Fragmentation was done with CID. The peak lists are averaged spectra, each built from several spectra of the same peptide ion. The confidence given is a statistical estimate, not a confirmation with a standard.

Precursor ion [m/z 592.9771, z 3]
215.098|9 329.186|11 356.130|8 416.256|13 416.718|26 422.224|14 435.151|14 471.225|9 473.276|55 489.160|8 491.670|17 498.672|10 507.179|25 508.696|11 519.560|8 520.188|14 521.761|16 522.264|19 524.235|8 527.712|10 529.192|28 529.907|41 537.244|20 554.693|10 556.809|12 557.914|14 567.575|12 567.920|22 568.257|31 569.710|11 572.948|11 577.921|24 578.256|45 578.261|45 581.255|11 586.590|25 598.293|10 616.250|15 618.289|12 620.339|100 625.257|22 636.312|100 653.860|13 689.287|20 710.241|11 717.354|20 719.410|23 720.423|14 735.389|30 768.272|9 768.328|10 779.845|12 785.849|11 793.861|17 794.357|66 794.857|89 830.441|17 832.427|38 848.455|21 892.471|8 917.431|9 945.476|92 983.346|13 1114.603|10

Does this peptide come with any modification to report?
No, nothing to report.

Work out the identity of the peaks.
422.224: y4, 537.244: y5, 636.312: y6, 735.389: y7, 832.427: y8, 416.718: y8(2+), 653.860: y12(2+), 471.225: b4, 618.289: b5, 717.354: b6, 830.441: b7, 945.476: b8, 521.761: b9(2+), 522.264: y10-17(2+)

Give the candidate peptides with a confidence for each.
1) SFVHFVLDPVVDSSTK [99%]